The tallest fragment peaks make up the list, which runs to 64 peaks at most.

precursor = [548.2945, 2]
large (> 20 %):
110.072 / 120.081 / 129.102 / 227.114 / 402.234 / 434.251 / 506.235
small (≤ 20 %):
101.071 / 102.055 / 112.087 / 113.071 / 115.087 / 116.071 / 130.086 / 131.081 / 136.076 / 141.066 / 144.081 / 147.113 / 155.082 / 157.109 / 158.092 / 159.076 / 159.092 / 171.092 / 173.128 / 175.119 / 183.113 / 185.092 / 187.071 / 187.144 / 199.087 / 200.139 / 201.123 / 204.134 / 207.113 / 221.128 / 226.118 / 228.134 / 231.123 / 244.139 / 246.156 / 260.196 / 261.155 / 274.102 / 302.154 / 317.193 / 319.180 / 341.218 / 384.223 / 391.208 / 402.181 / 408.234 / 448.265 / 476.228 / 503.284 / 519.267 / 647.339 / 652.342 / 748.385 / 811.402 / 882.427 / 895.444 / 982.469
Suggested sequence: ISFTGSTPTGK
Reliability: 90%
Alternative assignments: n/a
Modified residues: none | Formula: C48H78N12O17 | Share of listed intensity explained: 32% | Cleavages seen: 8 of 10 | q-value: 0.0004 | Precursor neutral mass: 1094.574 Da | Stretches of unproven order: G5-S6, P8-T9
Peak labels:
120.081 → F immonium
129.102 → y1-H2O
130.086 → y1-NH3
147.113 → y1
173.128 → a2
183.113 → b2-H2O
201.123 → b2
204.134 → y2
384.223 → y4-H2O
402.234 → y4
503.284 → y5
647.339 → y7
748.385 → y8
895.444 → y9
982.469 → y10

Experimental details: The sample originates from Neurospora crassa. The sample: strain: FGSC 2489; genotype: wild type; medium: Vogel's salts, pre-grown on 2% sucrose; treatment: glucomannodextrins; dose: 2 mM; time: 2 minute. The peptides come from proteins digested with trypsin. Which instrument? Q Exactive.